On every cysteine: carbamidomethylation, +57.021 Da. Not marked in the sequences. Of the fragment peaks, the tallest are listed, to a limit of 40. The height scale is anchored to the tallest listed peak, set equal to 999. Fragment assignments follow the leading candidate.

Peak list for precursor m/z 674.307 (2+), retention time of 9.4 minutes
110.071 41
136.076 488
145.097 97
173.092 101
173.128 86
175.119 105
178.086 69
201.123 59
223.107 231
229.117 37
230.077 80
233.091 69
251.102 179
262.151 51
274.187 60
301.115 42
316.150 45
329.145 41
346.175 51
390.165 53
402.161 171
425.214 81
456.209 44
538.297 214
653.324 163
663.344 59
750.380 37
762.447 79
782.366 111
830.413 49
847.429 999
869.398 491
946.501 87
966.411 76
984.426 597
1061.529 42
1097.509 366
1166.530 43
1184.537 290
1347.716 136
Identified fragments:
| m/z | ion |
|---|---|
| 175.12 | y1 +R |
| 262.15 | y2 +S |
| 425.21 | y3 +Y |
| 538.30 | y4 +L |
| 653.32 | y5 +D |
| 782.37 | y6 +E |
| 869.40 | y7 +S |
| 984.43 | y8 +D |
| 1097.51 | y9 +L |
| 1184.54 | y10 +S |
| 251.10 | b2 +YS |
| 966.41 | y8-H2O |
| 1166.53 | y10-H2O |
| 233.09 | b2-H2O |
| 346.18 | b3-H2O |
| 223.11 | a2 |
| 173.13 | internal SL-CO |
| 201.12 | internal SL |
| 229.12 | internal LD |
| 316.15 | internal SLD |
| 136.08 | imm. Y |
Top hit: YSLDSEDLYSR - firm, 99%
Intensity explained: 63%
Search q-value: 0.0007
Precursor neutral mass: 1346.599 Da

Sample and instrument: Recorded for this sample: material: cells. The sample was digested using trypsin. The spectra were recorded on Orbitrap Fusion Lumos.